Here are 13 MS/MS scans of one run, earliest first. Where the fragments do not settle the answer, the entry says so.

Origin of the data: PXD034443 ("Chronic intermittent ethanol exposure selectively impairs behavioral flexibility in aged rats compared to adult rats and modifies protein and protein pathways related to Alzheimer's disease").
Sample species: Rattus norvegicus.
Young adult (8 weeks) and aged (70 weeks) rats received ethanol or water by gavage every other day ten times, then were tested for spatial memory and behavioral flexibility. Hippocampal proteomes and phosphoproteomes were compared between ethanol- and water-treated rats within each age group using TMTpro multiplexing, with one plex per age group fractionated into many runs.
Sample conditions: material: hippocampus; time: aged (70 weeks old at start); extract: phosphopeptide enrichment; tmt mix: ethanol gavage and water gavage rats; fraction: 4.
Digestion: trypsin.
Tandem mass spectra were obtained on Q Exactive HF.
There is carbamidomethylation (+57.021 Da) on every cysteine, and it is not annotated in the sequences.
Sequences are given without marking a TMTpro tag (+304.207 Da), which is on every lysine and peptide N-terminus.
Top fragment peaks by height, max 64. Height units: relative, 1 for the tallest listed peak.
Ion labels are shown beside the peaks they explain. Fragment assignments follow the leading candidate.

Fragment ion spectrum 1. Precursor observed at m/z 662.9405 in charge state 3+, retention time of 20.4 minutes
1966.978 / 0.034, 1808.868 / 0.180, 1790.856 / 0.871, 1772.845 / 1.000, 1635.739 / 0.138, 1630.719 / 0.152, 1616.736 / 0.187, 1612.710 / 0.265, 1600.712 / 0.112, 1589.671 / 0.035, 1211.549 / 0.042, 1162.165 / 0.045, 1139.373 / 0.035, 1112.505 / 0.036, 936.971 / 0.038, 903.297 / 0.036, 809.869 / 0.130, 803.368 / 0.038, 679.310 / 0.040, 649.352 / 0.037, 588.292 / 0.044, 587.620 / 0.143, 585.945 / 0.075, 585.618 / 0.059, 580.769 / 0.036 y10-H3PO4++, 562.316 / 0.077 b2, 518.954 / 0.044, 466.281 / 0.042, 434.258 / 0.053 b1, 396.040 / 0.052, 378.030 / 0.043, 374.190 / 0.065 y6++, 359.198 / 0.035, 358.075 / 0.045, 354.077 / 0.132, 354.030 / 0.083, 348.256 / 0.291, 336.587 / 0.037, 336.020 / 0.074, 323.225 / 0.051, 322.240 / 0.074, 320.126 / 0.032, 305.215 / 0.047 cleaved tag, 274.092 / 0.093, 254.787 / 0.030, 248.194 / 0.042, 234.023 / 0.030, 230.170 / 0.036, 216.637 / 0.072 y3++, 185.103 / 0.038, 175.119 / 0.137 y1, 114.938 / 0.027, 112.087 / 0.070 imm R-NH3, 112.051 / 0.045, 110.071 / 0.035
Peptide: EQS[Phospho]SQES[Phospho]GEETRR, 0.40; EQSS[Phospho]QES[Phospho]GEETRR, 0.30; EQS[Phospho]S[Phospho]QESGEETRR, 0.20
The fragments leave the site open.
Species: Rattus norvegicus

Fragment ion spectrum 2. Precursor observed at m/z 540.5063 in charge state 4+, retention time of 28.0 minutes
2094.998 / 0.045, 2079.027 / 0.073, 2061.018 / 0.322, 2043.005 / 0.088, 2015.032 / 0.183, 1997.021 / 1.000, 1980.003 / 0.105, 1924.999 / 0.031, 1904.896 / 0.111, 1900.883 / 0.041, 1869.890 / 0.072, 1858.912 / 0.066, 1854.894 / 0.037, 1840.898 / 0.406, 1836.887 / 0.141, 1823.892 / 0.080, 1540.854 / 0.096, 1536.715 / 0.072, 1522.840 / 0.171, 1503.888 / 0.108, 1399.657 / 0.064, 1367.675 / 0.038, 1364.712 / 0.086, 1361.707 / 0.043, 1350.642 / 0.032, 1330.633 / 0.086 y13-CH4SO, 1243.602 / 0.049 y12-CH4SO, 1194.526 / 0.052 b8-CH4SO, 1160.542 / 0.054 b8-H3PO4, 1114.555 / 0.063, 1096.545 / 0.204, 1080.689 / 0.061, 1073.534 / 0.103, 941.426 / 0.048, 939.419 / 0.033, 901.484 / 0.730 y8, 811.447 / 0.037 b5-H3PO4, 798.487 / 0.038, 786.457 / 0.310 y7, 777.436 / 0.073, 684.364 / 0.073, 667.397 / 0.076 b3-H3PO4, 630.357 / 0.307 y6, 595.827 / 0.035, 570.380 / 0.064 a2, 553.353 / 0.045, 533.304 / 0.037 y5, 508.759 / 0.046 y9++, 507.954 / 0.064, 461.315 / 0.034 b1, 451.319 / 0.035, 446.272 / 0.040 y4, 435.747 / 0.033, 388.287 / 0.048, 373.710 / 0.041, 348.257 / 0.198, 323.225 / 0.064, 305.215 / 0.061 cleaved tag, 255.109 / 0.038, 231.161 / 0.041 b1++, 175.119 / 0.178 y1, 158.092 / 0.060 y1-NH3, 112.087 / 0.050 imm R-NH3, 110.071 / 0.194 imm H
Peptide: RHS[Phospho]SGSM[Oxidation]DDRPSISAR, 0.55; RHSSGS[Phospho]M[Oxidation]DDRPSISAR, 0.20; RHSS[Phospho]GSM[Oxidation]DDRPSISAR, 0.20
The fragments leave the site open.

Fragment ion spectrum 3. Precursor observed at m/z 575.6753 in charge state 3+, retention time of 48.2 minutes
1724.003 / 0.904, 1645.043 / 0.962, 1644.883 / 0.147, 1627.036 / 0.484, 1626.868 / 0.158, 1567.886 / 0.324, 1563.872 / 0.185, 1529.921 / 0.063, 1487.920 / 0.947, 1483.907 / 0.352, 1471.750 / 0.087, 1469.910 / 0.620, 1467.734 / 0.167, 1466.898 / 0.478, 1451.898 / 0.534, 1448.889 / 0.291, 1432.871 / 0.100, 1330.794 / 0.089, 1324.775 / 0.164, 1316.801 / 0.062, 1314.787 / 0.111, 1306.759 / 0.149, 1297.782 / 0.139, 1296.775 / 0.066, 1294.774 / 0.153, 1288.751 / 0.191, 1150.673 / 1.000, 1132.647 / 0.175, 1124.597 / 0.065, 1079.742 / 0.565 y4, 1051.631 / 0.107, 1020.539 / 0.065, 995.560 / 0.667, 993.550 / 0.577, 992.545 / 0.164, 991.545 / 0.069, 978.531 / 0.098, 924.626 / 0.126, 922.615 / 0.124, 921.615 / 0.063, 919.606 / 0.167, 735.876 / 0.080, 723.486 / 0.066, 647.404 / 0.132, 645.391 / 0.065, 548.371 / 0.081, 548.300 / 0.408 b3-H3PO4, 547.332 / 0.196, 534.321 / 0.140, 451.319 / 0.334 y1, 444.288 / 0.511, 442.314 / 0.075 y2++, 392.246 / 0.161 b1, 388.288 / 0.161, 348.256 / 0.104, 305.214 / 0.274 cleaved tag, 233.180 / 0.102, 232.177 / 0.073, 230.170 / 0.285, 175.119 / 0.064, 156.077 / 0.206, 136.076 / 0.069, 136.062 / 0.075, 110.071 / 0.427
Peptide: SSS[Phospho]PVKK, 0.65; SS[Phospho]SPVKK, 0.25
The fragments leave the site open.

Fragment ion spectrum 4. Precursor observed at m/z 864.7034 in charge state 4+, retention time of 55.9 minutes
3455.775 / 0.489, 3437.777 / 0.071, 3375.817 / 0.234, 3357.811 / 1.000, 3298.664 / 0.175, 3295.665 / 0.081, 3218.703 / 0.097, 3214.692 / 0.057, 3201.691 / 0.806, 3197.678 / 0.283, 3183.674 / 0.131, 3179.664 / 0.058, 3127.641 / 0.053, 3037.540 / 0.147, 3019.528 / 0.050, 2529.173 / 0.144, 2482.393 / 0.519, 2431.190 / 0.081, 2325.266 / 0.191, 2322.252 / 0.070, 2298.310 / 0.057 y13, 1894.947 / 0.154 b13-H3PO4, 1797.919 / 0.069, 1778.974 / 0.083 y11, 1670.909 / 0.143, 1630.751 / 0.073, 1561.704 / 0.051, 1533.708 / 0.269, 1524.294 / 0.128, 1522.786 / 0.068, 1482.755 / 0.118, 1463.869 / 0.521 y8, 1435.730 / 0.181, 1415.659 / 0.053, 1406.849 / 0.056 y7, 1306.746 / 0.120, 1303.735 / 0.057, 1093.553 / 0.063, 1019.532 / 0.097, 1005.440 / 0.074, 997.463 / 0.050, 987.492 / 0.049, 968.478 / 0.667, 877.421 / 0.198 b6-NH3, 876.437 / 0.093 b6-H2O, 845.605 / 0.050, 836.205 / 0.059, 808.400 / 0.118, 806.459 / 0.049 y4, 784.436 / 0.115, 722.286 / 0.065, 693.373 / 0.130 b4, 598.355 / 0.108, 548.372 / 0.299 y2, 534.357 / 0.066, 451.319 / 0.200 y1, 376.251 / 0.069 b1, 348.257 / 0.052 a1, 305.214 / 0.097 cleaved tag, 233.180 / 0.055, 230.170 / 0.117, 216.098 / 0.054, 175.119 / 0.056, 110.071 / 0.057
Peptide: ATTDNSPS[Phospho]SKAEDGPAKEEPK, 0.45; ATTDNS[Phospho]PSSKAEDGPAKEEPK, 0.30; ATTDNSPSS[Phospho]KAEDGPAKEEPK, 0.15
The fragments leave the site open.
Species: Rattus norvegicus

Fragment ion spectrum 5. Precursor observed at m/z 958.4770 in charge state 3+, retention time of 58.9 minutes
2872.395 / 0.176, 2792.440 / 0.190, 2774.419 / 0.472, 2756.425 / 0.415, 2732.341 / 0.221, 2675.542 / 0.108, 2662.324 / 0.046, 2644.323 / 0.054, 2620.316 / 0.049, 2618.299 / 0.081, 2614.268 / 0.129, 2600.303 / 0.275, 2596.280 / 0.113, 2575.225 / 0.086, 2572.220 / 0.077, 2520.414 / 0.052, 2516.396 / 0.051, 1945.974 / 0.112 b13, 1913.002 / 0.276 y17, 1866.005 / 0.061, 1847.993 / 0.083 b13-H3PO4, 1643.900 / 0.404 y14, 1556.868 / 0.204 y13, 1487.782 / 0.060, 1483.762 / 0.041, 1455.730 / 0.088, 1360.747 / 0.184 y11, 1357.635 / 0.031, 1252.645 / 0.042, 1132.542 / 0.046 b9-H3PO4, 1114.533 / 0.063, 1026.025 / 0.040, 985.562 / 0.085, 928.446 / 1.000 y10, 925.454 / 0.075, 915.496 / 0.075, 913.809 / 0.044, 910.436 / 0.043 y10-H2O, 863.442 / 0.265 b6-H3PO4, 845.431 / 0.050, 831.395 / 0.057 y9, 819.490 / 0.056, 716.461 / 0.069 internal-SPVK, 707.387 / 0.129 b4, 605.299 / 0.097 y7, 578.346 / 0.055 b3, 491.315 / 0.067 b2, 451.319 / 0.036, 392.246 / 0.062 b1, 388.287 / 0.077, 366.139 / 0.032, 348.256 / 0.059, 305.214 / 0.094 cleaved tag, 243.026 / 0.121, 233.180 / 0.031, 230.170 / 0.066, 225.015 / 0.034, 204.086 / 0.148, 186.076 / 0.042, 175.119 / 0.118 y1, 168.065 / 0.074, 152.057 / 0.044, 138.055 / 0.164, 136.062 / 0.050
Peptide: SVSESS[Phospho]PGDSPVKPPEGSSGAAR, 0.80; SVSES[Phospho]SPGDSPVKPPEGSSGAAR, 0.20
The fragments leave the site open.
Species: Rattus norvegicus

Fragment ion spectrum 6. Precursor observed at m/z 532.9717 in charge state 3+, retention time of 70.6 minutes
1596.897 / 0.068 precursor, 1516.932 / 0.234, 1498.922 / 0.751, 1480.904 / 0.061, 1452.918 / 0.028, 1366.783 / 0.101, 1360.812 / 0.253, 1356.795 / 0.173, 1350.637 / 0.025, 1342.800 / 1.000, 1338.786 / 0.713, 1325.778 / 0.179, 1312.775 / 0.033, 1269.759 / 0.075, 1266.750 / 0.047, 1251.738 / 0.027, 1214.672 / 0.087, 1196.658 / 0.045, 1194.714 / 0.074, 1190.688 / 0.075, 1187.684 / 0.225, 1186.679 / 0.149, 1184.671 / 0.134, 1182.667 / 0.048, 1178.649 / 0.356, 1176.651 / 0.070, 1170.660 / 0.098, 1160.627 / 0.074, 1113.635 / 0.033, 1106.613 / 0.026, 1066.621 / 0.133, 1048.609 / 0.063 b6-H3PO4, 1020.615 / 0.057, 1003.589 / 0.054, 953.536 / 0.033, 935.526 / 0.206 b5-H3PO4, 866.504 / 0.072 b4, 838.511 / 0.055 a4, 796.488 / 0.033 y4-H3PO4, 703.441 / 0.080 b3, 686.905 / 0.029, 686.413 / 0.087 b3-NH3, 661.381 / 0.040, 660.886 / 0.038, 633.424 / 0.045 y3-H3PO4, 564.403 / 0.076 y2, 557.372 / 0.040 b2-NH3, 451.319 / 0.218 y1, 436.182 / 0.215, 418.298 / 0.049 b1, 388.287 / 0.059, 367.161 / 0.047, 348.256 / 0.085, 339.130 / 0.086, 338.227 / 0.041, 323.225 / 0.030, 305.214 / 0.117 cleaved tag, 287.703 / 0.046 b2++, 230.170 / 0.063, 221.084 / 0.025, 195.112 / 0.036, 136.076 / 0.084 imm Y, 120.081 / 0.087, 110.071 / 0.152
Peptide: LREYS[Phospho]LK, 0.90
Molecular formula: C57[13C]14H120N13[15N]4O21P; Theoretical neutral mass: 1595.8933 Da; Species: Rattus norvegicus; Residues whose order the peaks leave open: none

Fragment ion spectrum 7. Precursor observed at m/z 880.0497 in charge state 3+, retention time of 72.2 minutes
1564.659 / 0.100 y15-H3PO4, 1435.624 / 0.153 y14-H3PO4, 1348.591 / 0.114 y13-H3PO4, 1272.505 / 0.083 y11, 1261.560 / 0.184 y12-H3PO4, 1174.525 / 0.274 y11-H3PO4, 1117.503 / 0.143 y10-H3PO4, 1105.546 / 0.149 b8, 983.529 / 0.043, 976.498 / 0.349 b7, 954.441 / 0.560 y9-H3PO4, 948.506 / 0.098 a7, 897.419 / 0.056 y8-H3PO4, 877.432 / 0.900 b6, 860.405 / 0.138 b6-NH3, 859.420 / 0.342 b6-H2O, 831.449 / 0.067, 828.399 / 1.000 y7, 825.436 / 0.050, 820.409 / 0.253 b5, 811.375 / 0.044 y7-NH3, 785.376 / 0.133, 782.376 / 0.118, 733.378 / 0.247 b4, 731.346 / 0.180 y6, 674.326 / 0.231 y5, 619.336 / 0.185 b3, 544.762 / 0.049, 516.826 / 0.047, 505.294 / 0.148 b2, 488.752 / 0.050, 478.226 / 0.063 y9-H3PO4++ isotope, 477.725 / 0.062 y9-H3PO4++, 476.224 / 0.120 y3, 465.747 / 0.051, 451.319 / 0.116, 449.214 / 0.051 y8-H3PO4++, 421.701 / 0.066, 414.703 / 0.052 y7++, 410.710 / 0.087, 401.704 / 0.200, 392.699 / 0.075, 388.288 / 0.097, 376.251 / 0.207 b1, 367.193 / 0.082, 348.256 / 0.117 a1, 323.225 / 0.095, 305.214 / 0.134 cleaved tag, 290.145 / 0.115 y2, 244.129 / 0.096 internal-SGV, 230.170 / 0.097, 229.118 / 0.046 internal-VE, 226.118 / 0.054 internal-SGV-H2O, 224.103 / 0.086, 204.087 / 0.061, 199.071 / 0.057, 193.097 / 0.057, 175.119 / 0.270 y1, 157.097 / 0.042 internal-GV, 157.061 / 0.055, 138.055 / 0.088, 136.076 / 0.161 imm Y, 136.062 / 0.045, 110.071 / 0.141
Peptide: AENNSGVESSSGYGS[Phospho]PGPTWDR, 0.99
Molecular formula: C101[13C]7H162N29[15N]2O44P; Theoretical neutral mass: 2637.1305 Da; Species: Rattus norvegicus; Residues whose order the peaks leave open: G12-S15, P18-T19

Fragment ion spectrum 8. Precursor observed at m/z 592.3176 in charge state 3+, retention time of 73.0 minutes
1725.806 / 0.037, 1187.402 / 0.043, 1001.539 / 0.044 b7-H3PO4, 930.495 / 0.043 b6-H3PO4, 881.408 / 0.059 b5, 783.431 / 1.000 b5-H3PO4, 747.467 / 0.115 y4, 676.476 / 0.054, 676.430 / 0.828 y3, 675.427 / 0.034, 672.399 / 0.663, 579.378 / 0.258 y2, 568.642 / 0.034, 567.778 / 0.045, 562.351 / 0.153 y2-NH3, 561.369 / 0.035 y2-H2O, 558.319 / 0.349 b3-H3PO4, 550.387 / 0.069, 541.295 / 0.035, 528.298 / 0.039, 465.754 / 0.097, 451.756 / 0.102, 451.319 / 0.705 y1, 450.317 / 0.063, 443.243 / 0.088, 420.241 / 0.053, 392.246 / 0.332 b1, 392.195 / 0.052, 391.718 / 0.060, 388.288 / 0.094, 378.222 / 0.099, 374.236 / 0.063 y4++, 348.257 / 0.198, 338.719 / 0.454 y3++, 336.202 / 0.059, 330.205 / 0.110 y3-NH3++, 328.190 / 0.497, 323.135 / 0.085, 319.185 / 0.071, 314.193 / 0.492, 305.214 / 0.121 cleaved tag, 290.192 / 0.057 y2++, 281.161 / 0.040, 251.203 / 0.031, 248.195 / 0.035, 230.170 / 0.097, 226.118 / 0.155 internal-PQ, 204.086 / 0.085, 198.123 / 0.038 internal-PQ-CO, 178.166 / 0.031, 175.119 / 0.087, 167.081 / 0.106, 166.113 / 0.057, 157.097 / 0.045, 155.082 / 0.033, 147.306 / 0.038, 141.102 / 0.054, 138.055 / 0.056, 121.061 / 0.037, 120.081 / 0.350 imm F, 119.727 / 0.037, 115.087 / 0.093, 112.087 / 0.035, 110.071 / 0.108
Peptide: SPS[Phospho]PQFAPQK, 0.99
Molecular formula: C65[13C]14H126N15[15N]4O24P; Theoretical neutral mass: 1773.9312 Da; Residues whose order the peaks leave open: P2-Q5

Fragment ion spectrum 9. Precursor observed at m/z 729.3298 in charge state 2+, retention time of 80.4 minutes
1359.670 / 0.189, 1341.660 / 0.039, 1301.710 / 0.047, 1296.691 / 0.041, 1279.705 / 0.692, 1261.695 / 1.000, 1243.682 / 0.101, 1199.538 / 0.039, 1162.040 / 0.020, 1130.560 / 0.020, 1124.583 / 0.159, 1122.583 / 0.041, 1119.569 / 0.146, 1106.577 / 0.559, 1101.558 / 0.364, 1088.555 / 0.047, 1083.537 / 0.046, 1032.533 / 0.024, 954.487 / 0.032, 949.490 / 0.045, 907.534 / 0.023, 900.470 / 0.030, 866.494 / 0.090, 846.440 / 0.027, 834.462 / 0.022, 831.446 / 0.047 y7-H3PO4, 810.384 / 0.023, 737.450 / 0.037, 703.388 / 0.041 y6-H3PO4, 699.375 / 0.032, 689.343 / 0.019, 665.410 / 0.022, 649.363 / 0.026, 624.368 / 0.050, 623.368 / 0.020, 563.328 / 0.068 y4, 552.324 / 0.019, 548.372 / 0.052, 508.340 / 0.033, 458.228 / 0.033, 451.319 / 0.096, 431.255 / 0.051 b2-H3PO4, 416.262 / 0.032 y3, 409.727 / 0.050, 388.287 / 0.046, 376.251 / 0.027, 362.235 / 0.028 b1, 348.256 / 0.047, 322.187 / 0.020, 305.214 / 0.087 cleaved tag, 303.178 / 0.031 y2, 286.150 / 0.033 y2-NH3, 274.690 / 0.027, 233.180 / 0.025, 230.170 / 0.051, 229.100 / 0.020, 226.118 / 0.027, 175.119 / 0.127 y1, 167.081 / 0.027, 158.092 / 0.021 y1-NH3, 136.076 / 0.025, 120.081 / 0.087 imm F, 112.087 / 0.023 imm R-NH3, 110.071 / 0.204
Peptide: GS[Phospho]QAS[Phospho]FLQR, 0.90
Molecular formula: C50[13C]7H95N15[15N]2O23P2; Theoretical neutral mass: 1456.6438 Da; Species: Rattus norvegicus; Residues whose order the peaks leave open: S2-S5

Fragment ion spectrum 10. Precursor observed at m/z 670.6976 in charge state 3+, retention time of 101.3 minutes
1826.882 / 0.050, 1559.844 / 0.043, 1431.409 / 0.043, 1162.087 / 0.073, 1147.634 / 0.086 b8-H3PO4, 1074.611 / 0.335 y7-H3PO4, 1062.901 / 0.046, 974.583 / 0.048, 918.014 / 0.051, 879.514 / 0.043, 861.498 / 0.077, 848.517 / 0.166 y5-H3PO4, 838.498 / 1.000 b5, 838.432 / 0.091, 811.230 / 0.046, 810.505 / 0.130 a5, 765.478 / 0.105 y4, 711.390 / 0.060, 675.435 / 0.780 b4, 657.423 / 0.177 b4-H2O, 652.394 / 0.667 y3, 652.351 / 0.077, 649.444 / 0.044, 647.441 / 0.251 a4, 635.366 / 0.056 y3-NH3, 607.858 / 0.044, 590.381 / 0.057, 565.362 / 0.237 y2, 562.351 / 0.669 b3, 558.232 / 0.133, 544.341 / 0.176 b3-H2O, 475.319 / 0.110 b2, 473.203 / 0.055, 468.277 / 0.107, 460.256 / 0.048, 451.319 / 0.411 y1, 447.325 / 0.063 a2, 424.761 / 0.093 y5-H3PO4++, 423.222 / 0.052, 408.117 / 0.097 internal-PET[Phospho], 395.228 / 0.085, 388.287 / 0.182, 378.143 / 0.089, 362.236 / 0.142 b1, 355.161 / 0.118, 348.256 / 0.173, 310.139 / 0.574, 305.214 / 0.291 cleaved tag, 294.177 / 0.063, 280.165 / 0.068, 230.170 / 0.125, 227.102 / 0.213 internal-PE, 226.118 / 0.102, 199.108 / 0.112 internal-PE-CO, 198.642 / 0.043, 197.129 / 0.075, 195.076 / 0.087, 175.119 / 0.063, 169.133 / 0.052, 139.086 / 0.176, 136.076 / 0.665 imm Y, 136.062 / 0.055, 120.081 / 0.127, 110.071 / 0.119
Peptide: GISIYPET[Phospho]LSNK, 0.99
Molecular formula: C75[13C]14H147N16[15N]4O29P; Theoretical neutral mass: 2009.0732 Da; Species: Rattus norvegicus; Residues whose order the peaks leave open: P6-T8

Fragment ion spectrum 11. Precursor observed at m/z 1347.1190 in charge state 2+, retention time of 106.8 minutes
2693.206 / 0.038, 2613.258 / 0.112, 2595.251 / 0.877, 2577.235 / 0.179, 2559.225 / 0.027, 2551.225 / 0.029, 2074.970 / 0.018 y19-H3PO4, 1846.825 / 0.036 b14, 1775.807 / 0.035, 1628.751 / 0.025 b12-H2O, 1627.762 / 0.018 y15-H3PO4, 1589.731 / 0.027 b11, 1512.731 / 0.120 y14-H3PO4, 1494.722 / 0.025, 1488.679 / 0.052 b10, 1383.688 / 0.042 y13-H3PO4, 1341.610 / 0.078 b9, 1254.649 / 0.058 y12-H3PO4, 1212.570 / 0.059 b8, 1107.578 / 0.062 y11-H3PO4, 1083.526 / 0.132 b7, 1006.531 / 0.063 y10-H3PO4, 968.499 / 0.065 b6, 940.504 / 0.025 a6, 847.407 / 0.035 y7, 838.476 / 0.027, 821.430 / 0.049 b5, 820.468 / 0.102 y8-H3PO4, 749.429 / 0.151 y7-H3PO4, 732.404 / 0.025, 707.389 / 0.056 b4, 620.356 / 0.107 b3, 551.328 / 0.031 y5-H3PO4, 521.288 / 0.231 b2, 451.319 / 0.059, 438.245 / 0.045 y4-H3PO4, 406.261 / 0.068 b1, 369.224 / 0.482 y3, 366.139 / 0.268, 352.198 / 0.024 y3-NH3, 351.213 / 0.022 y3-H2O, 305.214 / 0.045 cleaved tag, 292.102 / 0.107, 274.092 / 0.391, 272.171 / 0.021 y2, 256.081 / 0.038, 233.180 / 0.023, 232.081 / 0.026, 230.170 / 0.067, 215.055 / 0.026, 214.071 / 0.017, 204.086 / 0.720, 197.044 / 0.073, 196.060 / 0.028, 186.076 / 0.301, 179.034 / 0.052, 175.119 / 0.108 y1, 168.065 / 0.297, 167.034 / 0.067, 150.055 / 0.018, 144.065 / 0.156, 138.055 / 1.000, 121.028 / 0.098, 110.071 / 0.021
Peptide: TDVSNFDEEFTGEAPTLS[Phospho]PPR, 0.99
Molecular formula: C108[13C]7H175N26[15N]2O44P; Theoretical neutral mass: 2692.2230 Da; Species: Rattus norvegicus; Residues whose order the peaks leave open: G12-A14, P15-S18

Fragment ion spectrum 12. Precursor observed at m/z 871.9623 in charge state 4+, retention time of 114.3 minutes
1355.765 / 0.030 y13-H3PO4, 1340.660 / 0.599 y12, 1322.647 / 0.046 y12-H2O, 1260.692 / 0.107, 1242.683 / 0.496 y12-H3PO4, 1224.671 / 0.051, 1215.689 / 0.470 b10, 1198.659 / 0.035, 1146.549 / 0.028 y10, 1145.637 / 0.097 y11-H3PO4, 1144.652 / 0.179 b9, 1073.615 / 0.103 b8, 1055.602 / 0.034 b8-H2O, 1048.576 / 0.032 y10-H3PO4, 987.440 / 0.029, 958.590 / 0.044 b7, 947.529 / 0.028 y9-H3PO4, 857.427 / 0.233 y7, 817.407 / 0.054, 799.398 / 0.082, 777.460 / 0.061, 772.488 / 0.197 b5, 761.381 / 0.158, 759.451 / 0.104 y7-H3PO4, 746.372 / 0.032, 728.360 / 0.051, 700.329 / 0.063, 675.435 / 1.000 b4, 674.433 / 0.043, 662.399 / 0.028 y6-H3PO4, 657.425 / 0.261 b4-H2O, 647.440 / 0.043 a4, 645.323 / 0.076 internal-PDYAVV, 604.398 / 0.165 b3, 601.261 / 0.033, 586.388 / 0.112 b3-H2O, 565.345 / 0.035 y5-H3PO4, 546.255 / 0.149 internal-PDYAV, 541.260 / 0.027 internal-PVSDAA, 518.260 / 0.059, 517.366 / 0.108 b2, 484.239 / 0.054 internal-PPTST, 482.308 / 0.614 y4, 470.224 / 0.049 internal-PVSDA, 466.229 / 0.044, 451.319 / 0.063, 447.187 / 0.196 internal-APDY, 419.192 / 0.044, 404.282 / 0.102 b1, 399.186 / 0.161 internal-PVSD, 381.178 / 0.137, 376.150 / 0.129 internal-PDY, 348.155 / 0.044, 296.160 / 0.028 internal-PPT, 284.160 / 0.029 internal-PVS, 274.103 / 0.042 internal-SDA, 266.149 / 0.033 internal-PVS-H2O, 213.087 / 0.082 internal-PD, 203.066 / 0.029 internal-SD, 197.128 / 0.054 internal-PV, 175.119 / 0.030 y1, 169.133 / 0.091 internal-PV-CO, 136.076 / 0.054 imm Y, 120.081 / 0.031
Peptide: VISAPVSDAAPDYAVVTALPPTSTPPT[Phospho]PPLR, 0.90; VISAPVSDAAPDYAVVTALPPTST[Phospho]PPTPPLR, 0.05
The fragments leave the site open.
Molecular formula: C149[13C]7H252N35[15N]2O50P; Theoretical neutral mass: 3483.8227 Da; Species: Rattus norvegicus; Residues whose order the peaks leave open: V6-S7, P11-L19, T22-T24, P25-T27, P28-L30

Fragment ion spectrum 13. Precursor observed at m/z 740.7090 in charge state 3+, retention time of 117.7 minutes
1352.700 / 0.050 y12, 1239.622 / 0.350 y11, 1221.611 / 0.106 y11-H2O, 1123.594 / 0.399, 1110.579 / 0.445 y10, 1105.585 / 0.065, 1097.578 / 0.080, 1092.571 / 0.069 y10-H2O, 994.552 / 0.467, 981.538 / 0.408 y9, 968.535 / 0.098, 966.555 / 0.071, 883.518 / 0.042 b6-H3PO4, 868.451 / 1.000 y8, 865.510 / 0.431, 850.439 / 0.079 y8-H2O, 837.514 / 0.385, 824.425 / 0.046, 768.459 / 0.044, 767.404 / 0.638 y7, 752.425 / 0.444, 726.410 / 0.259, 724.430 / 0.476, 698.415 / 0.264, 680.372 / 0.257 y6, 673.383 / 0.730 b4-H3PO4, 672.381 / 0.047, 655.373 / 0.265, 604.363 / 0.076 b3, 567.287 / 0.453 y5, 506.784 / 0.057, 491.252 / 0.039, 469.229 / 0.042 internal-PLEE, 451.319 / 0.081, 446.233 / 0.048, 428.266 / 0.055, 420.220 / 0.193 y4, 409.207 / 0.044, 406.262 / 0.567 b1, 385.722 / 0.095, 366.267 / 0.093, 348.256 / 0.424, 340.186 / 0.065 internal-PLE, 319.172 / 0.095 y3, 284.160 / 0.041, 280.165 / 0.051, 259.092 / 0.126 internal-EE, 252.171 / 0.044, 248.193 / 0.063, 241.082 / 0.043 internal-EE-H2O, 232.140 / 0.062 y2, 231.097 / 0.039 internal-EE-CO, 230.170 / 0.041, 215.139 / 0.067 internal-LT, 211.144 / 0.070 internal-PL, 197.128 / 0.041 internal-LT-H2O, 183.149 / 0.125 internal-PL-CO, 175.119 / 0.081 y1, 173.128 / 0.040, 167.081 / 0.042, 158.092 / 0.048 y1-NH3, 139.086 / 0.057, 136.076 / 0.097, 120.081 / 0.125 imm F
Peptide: TPTS[Phospho]PLEELTSLFTSGR, 0.98
Molecular formula: C88[13C]7H156N21[15N]2O35P; Theoretical neutral mass: 2219.1047 Da; Species: Rattus norvegicus; Residues whose order the peaks leave open: P2-T3, S4-P5